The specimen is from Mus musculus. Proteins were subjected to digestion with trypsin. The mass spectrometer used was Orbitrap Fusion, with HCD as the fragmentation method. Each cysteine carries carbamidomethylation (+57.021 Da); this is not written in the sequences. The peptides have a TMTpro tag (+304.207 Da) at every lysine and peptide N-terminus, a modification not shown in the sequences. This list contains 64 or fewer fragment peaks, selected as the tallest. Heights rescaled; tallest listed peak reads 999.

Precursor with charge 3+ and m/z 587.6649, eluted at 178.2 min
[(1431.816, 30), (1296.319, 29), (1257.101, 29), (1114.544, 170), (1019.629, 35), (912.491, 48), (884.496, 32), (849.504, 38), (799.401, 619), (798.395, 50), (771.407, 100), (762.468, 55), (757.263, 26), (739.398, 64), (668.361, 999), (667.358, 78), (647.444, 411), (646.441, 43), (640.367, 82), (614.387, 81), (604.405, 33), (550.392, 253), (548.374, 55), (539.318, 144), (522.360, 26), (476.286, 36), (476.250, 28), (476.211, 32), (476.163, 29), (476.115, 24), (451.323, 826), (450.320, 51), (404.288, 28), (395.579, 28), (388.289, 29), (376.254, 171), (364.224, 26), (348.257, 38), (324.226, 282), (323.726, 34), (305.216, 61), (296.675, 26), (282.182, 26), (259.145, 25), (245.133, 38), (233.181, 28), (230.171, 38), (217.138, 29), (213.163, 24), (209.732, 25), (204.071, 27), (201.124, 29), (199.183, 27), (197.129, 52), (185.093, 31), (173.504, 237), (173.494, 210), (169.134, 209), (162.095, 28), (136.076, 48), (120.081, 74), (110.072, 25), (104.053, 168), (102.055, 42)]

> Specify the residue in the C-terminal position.
Residue: lysine (K).

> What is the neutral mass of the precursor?
By the relation M = (m/z − 1.00728) × 3, M is 1759.973 Da.

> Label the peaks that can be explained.
102.055 = E immonium, 104.053 = M immonium, 136.076 = Y immonium, 169.134 = internal PV-CO, 197.129 = internal PV, 201.124 = internal LS, 217.138 = internal ML-CO, 245.133 = internal ML, 305.216 = cleaved tag, 324.226 = y(3)²⁺, 348.257 = a(1), 376.254 = b(1), 451.323 = y(1), 539.318 = b(2), 550.392 = y(2), 640.367 = a(3), 647.444 = y(3), 668.361 = b(3), 762.468 = y(4), 771.407 = a(4), 799.401 = b(4), 849.504 = y(5), 884.496 = a(5), 912.491 = b(5), 1114.544 = b(7)

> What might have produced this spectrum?
AYEMLSDPVK [99%]

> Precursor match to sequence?
The calculated m/z is 587.6631, so the error is +3.0 ppm.

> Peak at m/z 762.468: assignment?
The peak at m/z 762.468 is assigned to y(4), which represents the last 4 residues (DPVK), charge 1+.

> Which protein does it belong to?
DnaJ homolog subfamily C member 2 (Dnajc2, P54103), residues 144 to 153.

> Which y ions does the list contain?
y1, y2, y3, y4 and y5.